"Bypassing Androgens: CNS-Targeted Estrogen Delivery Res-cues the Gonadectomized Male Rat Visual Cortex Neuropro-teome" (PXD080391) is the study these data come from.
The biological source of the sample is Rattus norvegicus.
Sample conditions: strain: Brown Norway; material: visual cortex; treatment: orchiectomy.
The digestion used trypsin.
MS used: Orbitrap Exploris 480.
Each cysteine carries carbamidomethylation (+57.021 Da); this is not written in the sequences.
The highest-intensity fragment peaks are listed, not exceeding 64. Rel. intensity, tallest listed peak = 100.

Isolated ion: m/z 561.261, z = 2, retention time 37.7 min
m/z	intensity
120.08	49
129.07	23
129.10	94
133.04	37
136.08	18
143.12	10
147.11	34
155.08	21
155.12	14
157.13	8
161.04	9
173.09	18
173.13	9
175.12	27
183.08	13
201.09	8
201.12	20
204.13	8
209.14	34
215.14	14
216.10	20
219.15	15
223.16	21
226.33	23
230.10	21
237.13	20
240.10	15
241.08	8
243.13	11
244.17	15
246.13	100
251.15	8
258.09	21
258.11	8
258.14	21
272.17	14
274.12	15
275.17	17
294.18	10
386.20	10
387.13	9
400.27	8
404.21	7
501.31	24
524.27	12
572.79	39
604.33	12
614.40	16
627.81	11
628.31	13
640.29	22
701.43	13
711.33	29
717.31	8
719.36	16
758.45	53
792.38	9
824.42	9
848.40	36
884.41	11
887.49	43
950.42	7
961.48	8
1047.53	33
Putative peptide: CLEDSLEQK (99%)
Modifications: only the fixed ones | Molecular formula: C45H76N12O19S | Matched intensity: 31% | Cleavages seen: 7 of 8 | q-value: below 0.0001 | Taxon: Rattus norvegicus | Measured neutral mass: 1120.507 Da | Order not shown by the fragments: S5-L6
Fragment assignments: y1-H2O = 129.10 | a1 = 133.04 | y1 = 147.11 | a2 = 246.13 | y2-NH3 = 258.14 | b2 = 274.12 | y2 = 275.17 | y3-H2O = 386.20 | y3 = 404.21 | y5 = 604.33 | y6 = 719.36 | y7 = 848.40 | y8 = 961.48
Probably co-isolated: EAEEKAALEQPCEGSLTRPK [z=4] - b2 = 201.09 | y2 = 244.17 | y3 = 400.27 | y4 = 501.31 | y5 = 614.40 | y6 = 701.43 | y7 = 758.45 | y8 = 887.49 | y9 = 1047.53